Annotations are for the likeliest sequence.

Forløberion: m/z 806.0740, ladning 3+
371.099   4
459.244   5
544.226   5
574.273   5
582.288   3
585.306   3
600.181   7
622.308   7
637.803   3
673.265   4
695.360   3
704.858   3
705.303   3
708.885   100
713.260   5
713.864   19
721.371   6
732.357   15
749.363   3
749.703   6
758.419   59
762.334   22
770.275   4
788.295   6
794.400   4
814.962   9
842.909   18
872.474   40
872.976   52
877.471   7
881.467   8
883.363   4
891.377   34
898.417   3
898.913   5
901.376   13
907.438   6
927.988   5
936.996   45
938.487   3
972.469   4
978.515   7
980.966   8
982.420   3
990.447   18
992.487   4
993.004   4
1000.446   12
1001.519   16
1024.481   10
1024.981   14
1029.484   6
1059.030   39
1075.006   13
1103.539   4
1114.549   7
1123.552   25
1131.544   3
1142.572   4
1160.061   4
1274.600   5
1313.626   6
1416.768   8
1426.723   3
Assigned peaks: 708.885 (y12++); 758.419 (y13++); 872.976 (y15++ isotope); 936.996 (y16++); 872.474 (y15++); 1059.030 (y18++); 1123.552 (y19++); 1001.519 (y17++); 901.376 (b8+); 1000.446 (b9+); 814.962 (y14++); 1416.768 (y12+); 622.308 (y4+); 877.471 (y7+); 1114.549 (y19-H2O++); 978.515 (y8+); 721.371 (y5+); 788.295 (b7+); 927.988 (y16-H2O++); 544.226 (b5+); 673.265 (b6+); 883.363 (b8-H2O+); 993.004 (y17-NH3++)
Best match: GIEDEQ(deam)DLVPLEVTGVVFHYR
Confidence in the match: confident
Chemical formula: C109H166N26O36
Monoisotopic mass: 2415.1958 Da
Cleavages seen: 12 of 20
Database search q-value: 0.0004
Observed mass: 2415.200 Da

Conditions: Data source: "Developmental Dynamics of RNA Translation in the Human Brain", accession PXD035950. The sample was taken from Homo sapiens. Sample conditions: material: cerebral cortex; time: adult. enzyme=trypsin. These are CID spectra acquired on LTQ Orbitrap Velos.